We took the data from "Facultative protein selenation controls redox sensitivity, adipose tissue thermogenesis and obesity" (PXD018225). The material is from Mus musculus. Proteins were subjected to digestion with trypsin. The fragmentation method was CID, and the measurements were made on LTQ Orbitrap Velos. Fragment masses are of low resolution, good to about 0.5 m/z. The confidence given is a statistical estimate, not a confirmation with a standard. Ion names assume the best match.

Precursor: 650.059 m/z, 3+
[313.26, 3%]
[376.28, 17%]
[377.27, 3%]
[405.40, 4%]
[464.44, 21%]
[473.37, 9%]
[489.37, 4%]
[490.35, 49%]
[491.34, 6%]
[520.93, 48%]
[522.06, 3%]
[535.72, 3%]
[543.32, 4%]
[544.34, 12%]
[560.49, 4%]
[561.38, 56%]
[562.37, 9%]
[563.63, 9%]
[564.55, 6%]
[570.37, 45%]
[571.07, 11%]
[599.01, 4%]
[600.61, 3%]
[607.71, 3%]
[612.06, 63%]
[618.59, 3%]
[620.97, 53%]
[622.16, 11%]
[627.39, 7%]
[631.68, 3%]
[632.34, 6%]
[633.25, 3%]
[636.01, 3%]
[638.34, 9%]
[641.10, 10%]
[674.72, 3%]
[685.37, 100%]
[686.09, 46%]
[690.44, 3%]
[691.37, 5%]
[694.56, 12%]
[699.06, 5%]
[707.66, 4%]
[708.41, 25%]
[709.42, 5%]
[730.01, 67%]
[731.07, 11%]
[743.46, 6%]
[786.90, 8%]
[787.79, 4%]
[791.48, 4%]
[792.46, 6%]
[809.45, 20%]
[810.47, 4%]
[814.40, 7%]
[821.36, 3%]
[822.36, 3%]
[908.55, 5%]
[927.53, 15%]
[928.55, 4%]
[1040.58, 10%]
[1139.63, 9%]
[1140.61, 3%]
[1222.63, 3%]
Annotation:
- y1 +K[+229.1629], 376.28
- y2 +N, 490.35
- y3 +A, 561.38
- y4 +F, 708.41
- y5 +T, 809.45
- y6 +V, 908.55
- b6, 814.40
- b7 +L, 927.53
- b7 2+, 464.44
- b8 +L, 1040.58
- b8 2+, 520.93
- b9 +V, 1139.63
- b9 2+, 570.37
- b10 2+ +T, 620.97
- b11 2+ +F, 694.56
- b12 2+ +A, 730.01
- b13 2+ +N, 786.90
- y2-NH3, 473.37
- y3-H2O, 543.32
- y3-NH3, 544.34
- y4-H2O, 690.44
- y4-NH3, 691.37
- y5-H2O, 791.48
- y5-NH3, 792.46
- b10-H2O 2+, 612.06
- b11-H2O 2+, 685.37
- y1 iso1, 377.27
- y2 iso1, 491.34
- y3 iso1, 562.37
- y4 iso1, 709.42
- y5 iso1, 810.47
- b7 iso1, 928.55
- b9 iso1, 1140.61
Candidates, best first: {"[+229.1629]-AEVGDILLVTFANK[+229.1629]": "99%"}
PTMs: a TMT 6/10/11-plex tag on the N-terminus and a TMT 6/10/11-plex tag on K14 | Chemical formula: C84[13C]8H152N18[15N]2O25 | Theoretical neutral mass: 1947.1447 Da | Share of listed intensity explained: 78% | Cleavages seen: 8 of 13 | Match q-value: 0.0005 | Source protein: Ferroxidase HEPHL1 (Hephl1, Q3V1H3) | Location: 462-475 | Precursor neutral mass: 1947.155 Da | Order taken from the database: A1-I6